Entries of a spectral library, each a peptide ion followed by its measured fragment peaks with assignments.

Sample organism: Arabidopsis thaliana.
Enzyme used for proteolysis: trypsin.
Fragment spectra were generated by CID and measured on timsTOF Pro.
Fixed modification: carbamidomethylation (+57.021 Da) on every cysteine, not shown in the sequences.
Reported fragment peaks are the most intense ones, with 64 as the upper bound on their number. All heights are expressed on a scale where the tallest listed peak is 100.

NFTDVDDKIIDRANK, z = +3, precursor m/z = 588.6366
234.124	9	a2
298.682	6	?
306.173	7	?
318.148	6	?
345.155	10	b3-H2O
359.159	12	internal DDK
359.168	6	?
374.139	9	?
388.727	8	?
447.736	6	?
461.268	7	?
469.271	8	?
476.228	6	?
488.306	9	y4
495.957	8	?
518.286	10	?
550.959	7	?
562.625	22	?
565.623	12	?
568.297	10	?
568.961	9	?
571.316	12	?
576.974	8	?
578.293	12	?
580.292	10	?
603.330	16	y5
619.321	6	?
619.389	6	?
619.780	10	?
635.832	7	?
643.866	22	y11²⁺
649.324	10	?
687.860	14	?
691.844	6	?
692.871	8	y12-NH3²⁺
699.367	7	?
713.869	49	?
713.891	26	?
716.402	8	y6
716.419	23	?
720.461	7	?
731.691	7	?
744.391	8	?
751.940	9	?
752.930	6	?
753.918	9	?
760.852	8	?
774.347	8	?
774.423	12	?
780.896	6	?
812.374	16	?
825.436	11	y14²⁺
829.494	16	y7
830.434	18	?
846.465	8	?
893.485	11	?
925.448	8	?
1357.683	23	?
1401.748	43	y12
1502.802	100	y13
1669.856	20	?
1687.878	32	?
1743.931	17	?
1761.919	61	?
Probability correct: 0.99

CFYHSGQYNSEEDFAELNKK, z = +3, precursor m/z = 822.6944
278.115	2	?
280.120	2	?
292.138	4	?
301.124	2	?
440.673	2	b7²⁺
441.187	3	?
502.342	8	y4
513.689	2	b8-NH3²⁺
543.762	2	?
547.284	3	y9²⁺
559.286	4	?
580.220	3	?
582.771	2	?
600.232	3	?
608.243	3	b4
621.306	2	?
631.398	3	?
632.397	3	?
656.259	4	?
659.270	2	?
662.779	2	?
669.850	2	?
679.268	3	?
685.822	2	?
686.338	2	?
695.261	4	b5
702.420	7	y6
712.349	3	y12²⁺
722.257	2	?
722.285	2	?
770.377	2	?
803.277	2	?
810.752	2	?
816.388	2	?
849.496	5	y7
866.167	2	?
880.361	12	b7
880.389	2	?
929.938	2	y16²⁺
954.420	5	?
964.529	10	y8
966.425	2	?
969.842	2	?
998.468	4	y17²⁺
999.972	2	?
1039.407	2	b17²⁺
1043.411	3	b8
1053.543	2	?
1140.516	4	?
1157.466	10	b9
1158.472	11	b9 isotope
1226.468	7	b10-H2O
1241.570	2	?
1244.517	11	?
1503.590	5	?
1644.898	4	?
1647.742	10	?
1647.824	5	?
1647.854	6	?
1771.852	3	y15
2158.964	4	y18
2448.080	20	?
2466.103	100	?
2467.346	3	?
Probability correct: 0.99